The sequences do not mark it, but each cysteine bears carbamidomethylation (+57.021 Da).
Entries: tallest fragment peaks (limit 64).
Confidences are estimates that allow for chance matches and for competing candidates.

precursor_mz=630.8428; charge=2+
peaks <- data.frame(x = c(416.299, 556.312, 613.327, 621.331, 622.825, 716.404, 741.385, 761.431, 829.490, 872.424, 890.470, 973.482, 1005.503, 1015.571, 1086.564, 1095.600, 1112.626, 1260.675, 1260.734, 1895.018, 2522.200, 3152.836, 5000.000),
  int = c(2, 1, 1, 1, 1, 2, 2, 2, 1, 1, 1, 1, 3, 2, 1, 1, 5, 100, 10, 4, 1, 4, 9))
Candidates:
* VRDELQMTLR	90%
Modified residues: none; Calculated monoisotopic mass: 1259.6656 Da; Precursor mass error: +4.3 ppm; Matched intensity: 71%; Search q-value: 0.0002
Peak labels: 613.33 b5+ | 741.39 b6+ | 761.43 y6+ | 872.42 b7+ | 890.47 y7+ | 973.48 b8+ | 1005.50 y8+ | 1086.56 b9+ | 1260.68 p+

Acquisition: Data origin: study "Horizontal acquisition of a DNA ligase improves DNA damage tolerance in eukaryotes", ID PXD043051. Species of origin: Adineta vaga. The sample: material: whole animal soluble protein extract. The peptides result from digestion with trypsin. The instrument was timsTOF Pro.